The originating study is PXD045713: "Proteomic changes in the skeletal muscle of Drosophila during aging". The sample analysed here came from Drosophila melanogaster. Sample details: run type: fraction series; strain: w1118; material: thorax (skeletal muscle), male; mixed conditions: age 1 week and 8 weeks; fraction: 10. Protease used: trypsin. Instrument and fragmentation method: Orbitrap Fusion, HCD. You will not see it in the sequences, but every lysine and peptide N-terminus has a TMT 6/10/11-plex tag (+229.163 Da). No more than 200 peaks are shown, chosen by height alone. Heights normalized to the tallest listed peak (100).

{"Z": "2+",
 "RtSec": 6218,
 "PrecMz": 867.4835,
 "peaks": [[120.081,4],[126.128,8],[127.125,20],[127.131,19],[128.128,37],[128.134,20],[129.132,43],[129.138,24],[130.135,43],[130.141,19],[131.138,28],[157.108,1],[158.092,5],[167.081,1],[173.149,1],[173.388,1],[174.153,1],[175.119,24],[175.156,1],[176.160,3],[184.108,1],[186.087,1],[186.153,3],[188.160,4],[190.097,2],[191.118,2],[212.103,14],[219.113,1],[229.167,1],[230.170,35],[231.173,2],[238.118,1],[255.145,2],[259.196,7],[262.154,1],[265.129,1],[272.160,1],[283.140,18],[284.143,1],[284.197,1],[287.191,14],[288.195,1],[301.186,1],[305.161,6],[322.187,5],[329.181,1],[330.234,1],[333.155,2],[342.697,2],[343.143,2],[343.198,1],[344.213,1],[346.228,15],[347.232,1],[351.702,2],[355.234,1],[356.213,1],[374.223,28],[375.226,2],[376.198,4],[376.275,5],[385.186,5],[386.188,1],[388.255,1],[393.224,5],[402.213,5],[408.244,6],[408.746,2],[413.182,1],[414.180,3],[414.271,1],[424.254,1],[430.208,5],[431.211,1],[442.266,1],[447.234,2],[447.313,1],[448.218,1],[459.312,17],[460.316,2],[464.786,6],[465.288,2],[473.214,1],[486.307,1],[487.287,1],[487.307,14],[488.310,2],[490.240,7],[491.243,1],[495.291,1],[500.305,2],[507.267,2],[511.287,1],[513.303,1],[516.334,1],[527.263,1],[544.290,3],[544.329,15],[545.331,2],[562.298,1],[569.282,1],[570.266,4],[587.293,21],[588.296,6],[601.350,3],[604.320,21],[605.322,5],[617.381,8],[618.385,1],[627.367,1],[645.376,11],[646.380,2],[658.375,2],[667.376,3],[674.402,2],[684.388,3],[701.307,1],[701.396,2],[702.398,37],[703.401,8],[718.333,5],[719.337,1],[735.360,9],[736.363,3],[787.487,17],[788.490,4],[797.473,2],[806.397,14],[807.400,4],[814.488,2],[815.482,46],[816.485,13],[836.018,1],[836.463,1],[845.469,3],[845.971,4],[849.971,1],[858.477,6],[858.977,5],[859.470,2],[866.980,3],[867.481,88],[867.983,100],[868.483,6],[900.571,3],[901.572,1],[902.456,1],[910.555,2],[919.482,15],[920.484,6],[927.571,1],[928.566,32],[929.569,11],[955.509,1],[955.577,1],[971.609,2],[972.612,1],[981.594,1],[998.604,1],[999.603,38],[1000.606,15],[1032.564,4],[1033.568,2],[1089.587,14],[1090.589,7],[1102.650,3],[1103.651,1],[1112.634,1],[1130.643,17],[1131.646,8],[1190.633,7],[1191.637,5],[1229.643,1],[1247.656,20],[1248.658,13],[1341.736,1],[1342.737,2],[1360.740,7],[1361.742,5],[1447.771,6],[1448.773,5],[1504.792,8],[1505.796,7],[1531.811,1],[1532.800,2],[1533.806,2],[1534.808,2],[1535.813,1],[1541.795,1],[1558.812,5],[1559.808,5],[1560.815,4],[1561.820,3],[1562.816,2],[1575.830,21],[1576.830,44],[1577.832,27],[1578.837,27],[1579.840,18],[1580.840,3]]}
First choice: GSLGTGILAMPNAFR
Match probability: 0.99
Mods: only the fixed ones; Formula: C74[13C]4H129N20[15N]O21S; Precursor error: +1.6 ppm; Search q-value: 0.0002; Observed mass: 1732.952 Da; Order taken from the database: none
Peak assignments:
- immonium F, 120.081
- reporter ion, 126.128
- reporter ion, 127.125
- reporter ion, 127.131
- reporter ion, 128.128
- reporter ion, 128.134
- reporter ion, 129.132
- reporter ion, 129.138
- reporter ion, 130.135
- reporter ion, 130.141
- reporter ion, 131.138
- y1-H2O, 157.108
- y1-NH3, 158.092
- y1, 175.119
- PN-CO internal, 184.108
- NA internal, 186.087
- AF-CO internal, 191.118
- PN internal, 212.103
- AF internal, 219.113
- intact tag, 230.170
- intact tag 13C, 231.173
- a1, 259.196
- LGT internal, 272.160
- PNA internal, 283.140
- PNA internal 13C, 284.143
- GIL internal, 284.197
- b1, 287.191
- b1 13C, 288.195
- y2-NH3, 305.161
- y2, 322.187
- LGTG internal, 329.181
- NAF internal, 333.155
- MPN internal, 343.143
- a2, 346.228
- a2 13C, 347.232
- GILA internal, 355.234
- b2-H2O, 356.213
- b2, 374.223
- b2 13C, 375.226
- y3-NH3, 376.198
- y3, 393.224
- AMPN internal, 414.180
- PNAF internal, 430.208
- PNAF internal 13C, 431.211
- a3, 459.312
- a3 13C, 460.316
- b3, 487.307
- b3 13C, 488.310
- y4-NH3, 490.240
- y4-NH3 13C, 491.243
- y4, 507.267
- a4, 516.334
- b4, 544.329
- b4 13C, 545.331
- y5-NH3, 587.293
- y5-NH3 13C, 588.296
- y5, 604.320
- y5 13C, 605.322
- a5, 617.381
- a5 13C, 618.385
- b5-H2O, 627.367
- b5, 645.376
- b5 13C, 646.380
- a6, 674.402
- b6-H2O, 684.388
- b6, 702.398
- b6 13C, 703.401
- y6-NH3, 718.333
- y6-NH3 13C, 719.337
- y6, 735.360
- y6 13C, 736.363
- a7, 787.487
- a7 13C, 788.490
- b7-H2O, 797.473
- y7, 806.397
- y7 13C, 807.400
- b7, 815.482
- b7 13C, 816.485
- precursor-H2O^2, 858.477
- precursor-H2O^2 13C, 858.977
- precursor^2, 867.481
- precursor^2 13C, 867.983
- precursor^2 13C2, 868.483
- a8, 900.571
- a8 13C, 901.572
- y8-NH3, 902.456
- b8-H2O, 910.555
- y8, 919.482
- y8 13C, 920.484
- b8, 928.566
- b8 13C, 929.569
- a9, 971.609
- a9 13C, 972.612
- b9-H2O, 981.594
- b9, 999.603
- b9 13C, 1000.606
- y9, 1032.564
- y9 13C, 1033.568
- y10, 1089.587
- y10 13C, 1090.589
- a10, 1102.650
- a10 13C, 1103.651
- b10-H2O, 1112.634
- b10, 1130.643
- b10 13C, 1131.646
- y11, 1190.633
- y11 13C, 1191.637
- y12-H2O, 1229.643
- y12, 1247.656
- y12 13C, 1248.658
- b12, 1341.736
- y13-H2O, 1342.737
- y13, 1360.740
- y13 13C, 1361.742
- y14, 1447.771
- y14 13C, 1448.773